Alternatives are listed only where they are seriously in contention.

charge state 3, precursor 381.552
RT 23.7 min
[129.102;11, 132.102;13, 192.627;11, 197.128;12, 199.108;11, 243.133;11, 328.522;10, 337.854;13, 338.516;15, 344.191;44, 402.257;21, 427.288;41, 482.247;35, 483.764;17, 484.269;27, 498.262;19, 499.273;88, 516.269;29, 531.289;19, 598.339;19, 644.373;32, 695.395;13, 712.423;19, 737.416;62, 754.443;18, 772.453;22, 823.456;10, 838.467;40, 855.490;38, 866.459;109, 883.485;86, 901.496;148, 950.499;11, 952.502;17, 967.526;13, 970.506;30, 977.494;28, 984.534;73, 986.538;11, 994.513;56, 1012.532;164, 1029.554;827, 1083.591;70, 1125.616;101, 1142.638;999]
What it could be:
1. RARDVREQL - 0.99
Mods: none
Calculated mass: 1141.6316 Da
Explained intensity: 46%
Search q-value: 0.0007
From protein: Pre-mRNA-splicing factor ATP-dependent RNA helicase DHX16 (DHX16, O60231)
Position in protein: 910-918
Protein's organism: Homo sapiens
What each peak is: 132.102 = y1, 192.627 = b3^2, 243.133 = y2-NH3, 482.247 = b4-NH3, 499.273 = b4, 598.339 = b5, 644.373 = y5, 737.416 = b6-NH3, 754.443 = b6, 855.490 = a7, 866.459 = b7-NH3, 883.485 = b7, 986.538 = y8, 994.513 = b8-NH3, 1142.638 = parent

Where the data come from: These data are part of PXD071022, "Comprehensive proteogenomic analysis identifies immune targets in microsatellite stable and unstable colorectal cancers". Sample source (organism): Homo sapiens. The sample: material: primary tumor tissue (colon); clinical group: colorectal adenocarcinoma; extract: HLA class I peptides (W6/32 immunoprecipitation). Sample preparation did not include digestion with a protease. Acquisition instrument: Orbitrap Ascend.